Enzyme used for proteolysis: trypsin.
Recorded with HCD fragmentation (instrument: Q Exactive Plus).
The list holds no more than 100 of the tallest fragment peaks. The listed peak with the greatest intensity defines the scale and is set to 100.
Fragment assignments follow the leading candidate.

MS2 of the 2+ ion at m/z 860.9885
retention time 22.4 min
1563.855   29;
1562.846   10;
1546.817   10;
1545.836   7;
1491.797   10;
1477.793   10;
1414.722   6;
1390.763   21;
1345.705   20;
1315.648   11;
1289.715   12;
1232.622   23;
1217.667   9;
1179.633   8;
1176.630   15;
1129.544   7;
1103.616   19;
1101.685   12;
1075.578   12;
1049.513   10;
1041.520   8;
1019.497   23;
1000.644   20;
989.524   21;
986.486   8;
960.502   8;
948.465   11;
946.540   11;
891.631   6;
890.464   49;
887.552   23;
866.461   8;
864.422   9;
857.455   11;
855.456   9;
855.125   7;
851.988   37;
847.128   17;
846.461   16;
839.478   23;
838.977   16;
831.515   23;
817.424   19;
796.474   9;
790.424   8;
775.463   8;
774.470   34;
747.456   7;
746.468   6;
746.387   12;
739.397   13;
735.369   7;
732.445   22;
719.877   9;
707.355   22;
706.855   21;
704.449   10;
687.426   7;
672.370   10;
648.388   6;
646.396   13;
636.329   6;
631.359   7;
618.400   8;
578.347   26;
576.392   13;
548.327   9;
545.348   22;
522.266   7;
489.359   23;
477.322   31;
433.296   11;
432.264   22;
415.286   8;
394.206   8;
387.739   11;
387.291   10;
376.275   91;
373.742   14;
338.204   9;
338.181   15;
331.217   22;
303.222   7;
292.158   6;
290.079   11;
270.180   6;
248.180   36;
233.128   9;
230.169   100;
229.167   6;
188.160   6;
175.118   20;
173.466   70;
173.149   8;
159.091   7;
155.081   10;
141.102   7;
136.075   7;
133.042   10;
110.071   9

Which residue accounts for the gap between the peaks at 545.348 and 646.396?
Gap 101.048: threonine (T), residue mass 101.048.

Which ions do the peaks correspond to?
376.275 [y1], 489.359 [y2], 618.400 [y3], 732.445 [y4], 831.515 [y5], 946.540 [y6], 1075.578 [y7], 1176.630 [y8], 1289.715 [y9], 1390.763 [y10], 331.217 [b1], 432.264 [b2], 545.348 [b3], 646.396 [b4], 890.464 [b6], 989.524 [b7], 1232.622 [b9], 1345.705 [b10], 303.222 [a1], 851.988 [precursor-H2O 2+], 230.169 [tag ion]

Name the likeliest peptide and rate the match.
(tmt)-TTLTEDVNEIK(tmt) - 99%

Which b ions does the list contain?
b1, b2, b3, b4, b6, b7, b9 and b10.

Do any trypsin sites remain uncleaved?
There are none.

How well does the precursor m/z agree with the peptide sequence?
Compared with the calculated m/z (860.9903), the error amounts to -2.1 ppm.